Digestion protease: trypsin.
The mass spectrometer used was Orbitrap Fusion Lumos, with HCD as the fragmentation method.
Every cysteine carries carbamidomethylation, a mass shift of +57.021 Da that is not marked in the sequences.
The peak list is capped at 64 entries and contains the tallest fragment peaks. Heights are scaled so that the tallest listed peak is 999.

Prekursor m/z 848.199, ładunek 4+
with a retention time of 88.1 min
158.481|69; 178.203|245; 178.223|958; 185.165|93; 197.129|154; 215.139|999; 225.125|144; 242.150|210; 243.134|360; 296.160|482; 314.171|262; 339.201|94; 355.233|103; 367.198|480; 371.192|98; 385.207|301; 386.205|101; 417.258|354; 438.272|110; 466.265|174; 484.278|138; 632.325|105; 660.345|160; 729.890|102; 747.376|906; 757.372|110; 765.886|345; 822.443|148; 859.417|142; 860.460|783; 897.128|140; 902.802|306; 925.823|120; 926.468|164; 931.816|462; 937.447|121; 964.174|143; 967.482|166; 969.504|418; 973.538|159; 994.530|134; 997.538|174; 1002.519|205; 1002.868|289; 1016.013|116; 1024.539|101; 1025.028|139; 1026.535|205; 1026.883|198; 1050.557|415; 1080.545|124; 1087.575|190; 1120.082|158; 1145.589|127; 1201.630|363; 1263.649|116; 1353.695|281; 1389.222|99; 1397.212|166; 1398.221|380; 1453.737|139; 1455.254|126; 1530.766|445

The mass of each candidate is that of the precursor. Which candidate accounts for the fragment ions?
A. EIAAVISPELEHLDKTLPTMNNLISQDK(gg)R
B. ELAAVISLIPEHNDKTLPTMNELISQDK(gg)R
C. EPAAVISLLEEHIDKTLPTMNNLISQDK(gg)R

Option A, EIAAVISPELEHLDKTLPTMNNLISQDK(gg)R.

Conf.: near certain
Matched peaks: a2 = 215.139 | b2-H2O = 225.125 | int AAV = 242.150 | b2 = 243.134 | b3-H2O = 296.160 | b3 = 314.171 | int IAAV = 355.233 | b4-H2O = 367.198 | b4 = 385.207 | y2 = 417.258 | b5-H2O = 466.265 | b5 = 484.278 | y4 = 660.345 | y5 = 747.376 | y12-NH3++ = 757.372 | y12++ = 765.886 | y13++ = 822.443 | y6 = 860.460 | y22+++ = 902.802 | y23+++ = 931.816 | y24+++ = 969.504 | y7 = 973.538 | y16++ = 994.530 | y25+++ = 1002.519 | y8 = 1087.575 | y9 = 1201.630 | y22++ = 1353.695 | y23++ = 1397.212 | y24++ = 1453.737 | y12 = 1530.766